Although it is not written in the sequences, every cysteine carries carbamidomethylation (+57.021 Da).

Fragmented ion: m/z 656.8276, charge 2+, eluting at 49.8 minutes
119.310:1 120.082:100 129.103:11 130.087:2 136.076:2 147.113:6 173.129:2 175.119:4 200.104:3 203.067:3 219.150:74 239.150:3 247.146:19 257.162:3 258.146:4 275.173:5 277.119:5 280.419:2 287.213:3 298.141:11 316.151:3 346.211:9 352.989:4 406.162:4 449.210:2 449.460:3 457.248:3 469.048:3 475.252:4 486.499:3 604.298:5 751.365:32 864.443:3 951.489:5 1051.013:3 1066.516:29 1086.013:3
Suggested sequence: FVDSLFEEAQK [confident, 99%]
Formula: C60H89N13O20 | Precursor error: +4.5 ppm | Bonds covered: 9 of 10 | From protein: UBX domain-containing protein 2A (UBXN2A, P68543) | Taxon: Homo sapiens | Stretches of unproven order: F1-V2
Annotation:
147.113  y1
275.173  y2
346.211  y3
475.252  y4
604.298  y5
751.365  y6
864.443  y7
951.489  y8
1066.516  y9
247.146  b2
449.210  b4
129.103  y1-H2O
130.087  y1-NH3
257.162  y2-H2O
258.146  y2-NH3
457.248  y4-H2O
219.150  a2
200.104  internal AQ
203.067  internal DS
277.119  internal FE
298.141  internal DSL-H2O
316.151  internal DSL
406.162  internal FEE
120.082  imm. F

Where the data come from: Taxon: Homo sapiens. Fragmentation was carried out by HCD.